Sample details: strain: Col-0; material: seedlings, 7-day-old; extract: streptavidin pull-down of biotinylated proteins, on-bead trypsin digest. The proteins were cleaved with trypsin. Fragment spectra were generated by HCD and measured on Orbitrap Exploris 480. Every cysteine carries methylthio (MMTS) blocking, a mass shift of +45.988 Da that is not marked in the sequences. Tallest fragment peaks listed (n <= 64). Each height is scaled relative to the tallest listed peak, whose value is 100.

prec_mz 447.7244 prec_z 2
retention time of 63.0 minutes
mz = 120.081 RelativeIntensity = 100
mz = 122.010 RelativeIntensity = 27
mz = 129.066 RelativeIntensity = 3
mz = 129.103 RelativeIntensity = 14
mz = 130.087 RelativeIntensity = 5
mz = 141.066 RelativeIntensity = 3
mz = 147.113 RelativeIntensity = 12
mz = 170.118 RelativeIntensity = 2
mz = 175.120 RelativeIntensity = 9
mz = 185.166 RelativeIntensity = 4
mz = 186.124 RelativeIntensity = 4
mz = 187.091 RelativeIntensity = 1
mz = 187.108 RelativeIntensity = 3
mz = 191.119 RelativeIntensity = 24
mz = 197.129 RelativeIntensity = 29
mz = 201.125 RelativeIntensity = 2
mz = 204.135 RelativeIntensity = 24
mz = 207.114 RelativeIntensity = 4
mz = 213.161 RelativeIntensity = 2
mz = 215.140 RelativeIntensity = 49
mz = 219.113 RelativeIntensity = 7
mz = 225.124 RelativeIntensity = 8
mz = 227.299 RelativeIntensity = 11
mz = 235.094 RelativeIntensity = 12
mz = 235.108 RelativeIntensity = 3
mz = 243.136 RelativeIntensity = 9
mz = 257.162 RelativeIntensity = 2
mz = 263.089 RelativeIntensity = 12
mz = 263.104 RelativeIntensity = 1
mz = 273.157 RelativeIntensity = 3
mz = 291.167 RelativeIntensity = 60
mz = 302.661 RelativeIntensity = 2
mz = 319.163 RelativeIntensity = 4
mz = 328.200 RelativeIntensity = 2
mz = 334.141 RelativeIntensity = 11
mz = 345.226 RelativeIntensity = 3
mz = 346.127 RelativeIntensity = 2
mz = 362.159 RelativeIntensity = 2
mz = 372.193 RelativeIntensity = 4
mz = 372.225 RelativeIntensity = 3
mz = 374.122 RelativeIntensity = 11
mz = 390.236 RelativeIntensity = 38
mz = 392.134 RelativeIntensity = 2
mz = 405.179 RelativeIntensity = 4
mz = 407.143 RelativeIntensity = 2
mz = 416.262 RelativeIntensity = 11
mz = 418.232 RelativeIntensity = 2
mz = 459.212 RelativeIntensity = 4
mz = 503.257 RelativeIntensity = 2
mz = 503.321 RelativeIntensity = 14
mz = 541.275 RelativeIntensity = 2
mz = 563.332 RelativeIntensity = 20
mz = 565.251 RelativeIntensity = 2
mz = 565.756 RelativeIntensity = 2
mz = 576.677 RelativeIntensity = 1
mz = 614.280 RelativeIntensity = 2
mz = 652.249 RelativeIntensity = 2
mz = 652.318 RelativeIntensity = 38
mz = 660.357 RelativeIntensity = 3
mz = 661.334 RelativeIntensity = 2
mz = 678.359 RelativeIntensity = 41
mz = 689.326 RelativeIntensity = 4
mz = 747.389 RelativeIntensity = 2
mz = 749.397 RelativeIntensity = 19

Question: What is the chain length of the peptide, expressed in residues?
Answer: Its length is 8 residues.

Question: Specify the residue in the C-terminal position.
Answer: K, lysine.

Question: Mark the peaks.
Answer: y1 +K = 147.113, y2 +G = 204.135, y3 +S = 291.167, y4 +V = 390.236, y5 +L = 503.321, y6 +C = 652.318, b2 +EL = 243.136, b3 +C = 392.134, y1-H2O = 129.103, y1-NH3 = 130.087, y2-H2O = 186.124, y2-NH3 = 187.108, y3-H2O = 273.157, y4-H2O = 372.225, y7-H2O = 747.389, b2-H2O = 225.124, b3-H2O = 374.122, a2 = 215.140, internal-CLV = 362.159

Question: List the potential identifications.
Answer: ELCLVSGK - firm, 99%

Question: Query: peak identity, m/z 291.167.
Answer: The peak at m/z 291.167 is y3: the last 3 residues (SGK), charge 1+.

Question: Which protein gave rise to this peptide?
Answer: Ribosomal RNA-processing protein 43 (At1g60080, Q9ZUI4), residues 137 to 144; number of other genes with the same peptide: 2.

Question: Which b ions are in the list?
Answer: b2 and b3.